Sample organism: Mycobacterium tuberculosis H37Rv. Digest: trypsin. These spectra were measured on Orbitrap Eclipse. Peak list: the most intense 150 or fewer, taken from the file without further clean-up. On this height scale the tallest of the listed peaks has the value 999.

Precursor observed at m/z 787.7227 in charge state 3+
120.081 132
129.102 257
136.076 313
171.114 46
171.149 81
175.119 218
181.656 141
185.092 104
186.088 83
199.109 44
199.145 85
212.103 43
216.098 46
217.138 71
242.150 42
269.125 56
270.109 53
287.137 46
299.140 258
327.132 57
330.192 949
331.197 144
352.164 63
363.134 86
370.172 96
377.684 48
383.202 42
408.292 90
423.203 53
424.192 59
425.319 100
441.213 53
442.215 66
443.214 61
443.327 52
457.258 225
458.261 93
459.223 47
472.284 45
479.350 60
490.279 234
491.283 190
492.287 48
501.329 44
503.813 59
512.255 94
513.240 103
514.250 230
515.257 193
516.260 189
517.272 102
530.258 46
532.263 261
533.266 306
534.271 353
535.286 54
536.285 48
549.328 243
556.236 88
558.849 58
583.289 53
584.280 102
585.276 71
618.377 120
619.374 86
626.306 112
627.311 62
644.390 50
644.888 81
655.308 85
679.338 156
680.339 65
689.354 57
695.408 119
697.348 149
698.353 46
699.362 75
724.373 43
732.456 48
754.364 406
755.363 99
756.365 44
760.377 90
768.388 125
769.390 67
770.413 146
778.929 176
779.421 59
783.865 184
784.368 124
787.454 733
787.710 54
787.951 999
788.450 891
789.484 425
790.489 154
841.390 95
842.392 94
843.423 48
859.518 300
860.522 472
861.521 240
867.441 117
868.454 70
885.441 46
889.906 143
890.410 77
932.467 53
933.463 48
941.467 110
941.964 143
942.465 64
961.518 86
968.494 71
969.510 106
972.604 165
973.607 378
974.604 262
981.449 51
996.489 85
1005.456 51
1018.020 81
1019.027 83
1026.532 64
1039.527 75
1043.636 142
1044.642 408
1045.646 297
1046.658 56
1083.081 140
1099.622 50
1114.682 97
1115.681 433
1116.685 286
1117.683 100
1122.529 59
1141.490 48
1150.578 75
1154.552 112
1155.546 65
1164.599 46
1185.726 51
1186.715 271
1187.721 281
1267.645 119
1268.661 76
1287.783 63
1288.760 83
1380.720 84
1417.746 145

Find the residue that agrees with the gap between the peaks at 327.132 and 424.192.
gap=97.060; residue=proline (P); residue mass=97.053

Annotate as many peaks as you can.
{"136.076": "imm Y", "175.119": "y1", "287.137": "y2-NH3", "299.140": "a2", "327.132": "b2", "377.684": "y8++", "424.192": "b3", "512.255": "y4", "626.306": "y6", "627.311": "y6 isotope", "679.338": "y7-H2O", "680.339": "y7-H2O isotope", "697.348": "y7", "698.353": "y7 isotope", "754.364": "y8", "755.363": "y8 isotope", "756.365": "y8 2nd isotope", "867.441": "y9", "968.494": "y10", "969.510": "y20++", "981.449": "b9", "1018.020": "y21++", "1039.527": "y11", "1154.552": "y12", "1155.546": "y12 isotope", "1267.645": "y13", "1380.720": "y14"}

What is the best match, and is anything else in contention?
{"YYPDGSQAVLLDATIGAGGHAER": "99%"}

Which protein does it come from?
Ribosomal RNA small subunit methyltransferase H (rsmH, P9WJP1), residues 84 to 106.

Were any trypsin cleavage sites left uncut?
No site was missed.

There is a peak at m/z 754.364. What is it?
m/z 754.364 is due to y8, that is, the last 8 residues (GAGGHAER), charge 1+.